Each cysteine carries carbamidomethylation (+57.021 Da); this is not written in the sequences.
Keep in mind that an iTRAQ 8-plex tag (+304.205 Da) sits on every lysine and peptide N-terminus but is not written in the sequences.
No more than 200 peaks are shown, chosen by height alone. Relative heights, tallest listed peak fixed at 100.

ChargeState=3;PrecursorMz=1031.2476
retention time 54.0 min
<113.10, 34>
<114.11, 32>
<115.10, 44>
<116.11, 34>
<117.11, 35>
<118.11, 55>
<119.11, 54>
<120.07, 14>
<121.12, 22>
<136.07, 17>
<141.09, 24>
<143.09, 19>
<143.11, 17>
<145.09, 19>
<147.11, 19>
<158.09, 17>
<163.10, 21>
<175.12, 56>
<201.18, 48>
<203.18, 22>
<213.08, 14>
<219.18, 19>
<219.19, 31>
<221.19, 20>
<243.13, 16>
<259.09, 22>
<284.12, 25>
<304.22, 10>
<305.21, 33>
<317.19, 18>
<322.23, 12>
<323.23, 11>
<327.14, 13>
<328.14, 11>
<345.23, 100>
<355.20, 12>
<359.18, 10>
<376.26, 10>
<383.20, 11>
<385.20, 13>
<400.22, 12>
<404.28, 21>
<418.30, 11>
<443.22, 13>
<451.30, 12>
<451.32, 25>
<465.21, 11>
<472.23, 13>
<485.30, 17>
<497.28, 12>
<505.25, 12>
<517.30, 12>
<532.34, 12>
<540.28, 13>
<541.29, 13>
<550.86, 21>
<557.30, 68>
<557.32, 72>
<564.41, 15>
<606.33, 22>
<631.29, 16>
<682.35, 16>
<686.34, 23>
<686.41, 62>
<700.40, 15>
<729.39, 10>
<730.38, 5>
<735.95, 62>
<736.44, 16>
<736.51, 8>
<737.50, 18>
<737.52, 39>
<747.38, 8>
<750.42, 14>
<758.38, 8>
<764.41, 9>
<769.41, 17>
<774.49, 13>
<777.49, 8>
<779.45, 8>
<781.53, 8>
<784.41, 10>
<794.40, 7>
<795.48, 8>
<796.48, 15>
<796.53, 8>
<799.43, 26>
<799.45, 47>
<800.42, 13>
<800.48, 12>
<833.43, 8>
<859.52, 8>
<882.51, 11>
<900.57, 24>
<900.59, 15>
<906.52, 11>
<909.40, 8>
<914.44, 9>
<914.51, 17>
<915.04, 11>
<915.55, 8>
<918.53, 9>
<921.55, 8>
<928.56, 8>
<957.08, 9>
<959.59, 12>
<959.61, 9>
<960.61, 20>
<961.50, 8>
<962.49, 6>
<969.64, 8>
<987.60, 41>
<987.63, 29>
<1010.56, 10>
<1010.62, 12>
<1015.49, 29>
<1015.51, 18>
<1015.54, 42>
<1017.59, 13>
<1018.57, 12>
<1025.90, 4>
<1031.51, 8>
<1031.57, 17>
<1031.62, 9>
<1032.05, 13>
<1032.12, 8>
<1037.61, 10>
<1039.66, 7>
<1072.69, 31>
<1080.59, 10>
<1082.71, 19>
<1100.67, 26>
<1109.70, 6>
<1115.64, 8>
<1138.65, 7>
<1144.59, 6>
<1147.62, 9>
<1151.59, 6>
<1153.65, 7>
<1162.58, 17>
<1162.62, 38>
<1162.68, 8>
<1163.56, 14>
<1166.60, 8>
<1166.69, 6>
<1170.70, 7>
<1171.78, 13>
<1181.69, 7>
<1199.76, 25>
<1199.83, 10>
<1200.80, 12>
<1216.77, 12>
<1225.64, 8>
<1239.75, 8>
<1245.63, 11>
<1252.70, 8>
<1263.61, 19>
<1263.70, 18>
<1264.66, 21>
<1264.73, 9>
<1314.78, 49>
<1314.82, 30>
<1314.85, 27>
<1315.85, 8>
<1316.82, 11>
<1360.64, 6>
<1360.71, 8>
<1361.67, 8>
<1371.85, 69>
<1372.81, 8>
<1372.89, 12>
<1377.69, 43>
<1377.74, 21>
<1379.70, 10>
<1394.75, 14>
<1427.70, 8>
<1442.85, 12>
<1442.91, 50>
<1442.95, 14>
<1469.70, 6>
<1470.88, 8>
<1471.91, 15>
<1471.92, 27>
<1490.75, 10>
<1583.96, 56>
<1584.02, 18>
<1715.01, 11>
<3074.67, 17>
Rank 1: KYSLVDGVIMNTFTDLEPDAVR
Est. probability: 99%
Share of listed intensity explained: 34%
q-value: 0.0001
Source protein: Glycosyltransferase (Ahy_B02g057912, A0A445ADB1)
Measured neutral mass: 3090.721 Da
Order not shown by the fragments: P18-D19, A20-V21
Peak labels: y1 at 175.12; y3 at 345.23; y5 at 557.30; y6 at 686.34; y7 at 799.43; y7++ at 400.22; y8 at 914.44; y9 at 1015.51; y10 at 1162.58; y11 at 1263.61; b1 at 737.52; b2 at 900.57; b3 at 987.60; b4++ at 550.86; b5 at 1199.76; b6 at 1314.78; b7++ at 686.41; b8 at 1470.88; b8++ at 735.95; b9 at 1583.96; b10 at 1715.01; b11++ at 915.04; y1-NH3 at 158.09; y4-NH3 at 443.22; y5-NH3 at 540.28; y11-H2O at 1245.63; y12-NH3 at 1360.64; b3-H2O++ at 485.30; b11-NH3++ at 906.52; b14-H2O++ at 1080.59; a3 at 959.61; reporter ion at 113.10; reporter ion at 114.11; reporter ion at 115.10; reporter ion at 116.11; reporter ion at 117.11; reporter ion at 118.11; reporter ion at 119.11; reporter ion at 121.12; b11++ M+1 at 915.55

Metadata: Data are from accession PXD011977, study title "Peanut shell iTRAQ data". This sample is of Arachis hypogaea origin. Digestion of the proteins employed trypsin. Instrument for these spectra: TripleTOF 5600.